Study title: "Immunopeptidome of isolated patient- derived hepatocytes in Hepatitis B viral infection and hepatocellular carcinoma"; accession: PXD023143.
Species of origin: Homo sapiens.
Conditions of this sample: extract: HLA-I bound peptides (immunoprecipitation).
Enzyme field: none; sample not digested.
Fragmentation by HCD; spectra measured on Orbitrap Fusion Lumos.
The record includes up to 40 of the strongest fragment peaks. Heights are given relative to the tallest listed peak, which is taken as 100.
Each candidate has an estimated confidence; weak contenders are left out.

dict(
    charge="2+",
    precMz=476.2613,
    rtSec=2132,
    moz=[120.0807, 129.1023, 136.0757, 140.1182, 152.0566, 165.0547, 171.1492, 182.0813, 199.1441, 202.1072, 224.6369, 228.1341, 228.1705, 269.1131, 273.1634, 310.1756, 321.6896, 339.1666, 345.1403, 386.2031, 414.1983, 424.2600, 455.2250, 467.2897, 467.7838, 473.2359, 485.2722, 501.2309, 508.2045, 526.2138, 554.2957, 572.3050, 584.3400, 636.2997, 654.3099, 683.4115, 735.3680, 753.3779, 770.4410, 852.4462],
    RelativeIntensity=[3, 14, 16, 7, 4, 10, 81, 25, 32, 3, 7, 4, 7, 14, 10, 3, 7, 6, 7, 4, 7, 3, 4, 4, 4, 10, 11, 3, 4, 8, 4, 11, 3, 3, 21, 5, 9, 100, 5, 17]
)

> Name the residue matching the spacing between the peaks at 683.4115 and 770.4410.
The gap is 87.0295, which matches serine (S), residue mass 87.0320.

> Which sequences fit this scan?
1. VVVKAGESY [99%]

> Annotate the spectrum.
753.3779 y7 | 171.1492 a2 | 199.1441 b2 | 182.0813 y1 | 654.3099 y6 | 852.4462 y8 | 136.0757 immonium Y | 269.1131 y2 | 735.3680 y7-H2O | 526.2138 y5 | 228.1705 internal-VK | 345.1403 internal-AGES | 770.4410 b8 | 683.4115 b7 | 508.2045 y5-H2O | 386.2031 internal-KAGE | 636.2997 y6-H2O

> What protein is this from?
SH2 domain-containing protein 3C (SH2D3C, Q8N5H7), residues 270 to 278.

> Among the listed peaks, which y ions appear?
y1, y2, y5, y6, y7 and y8.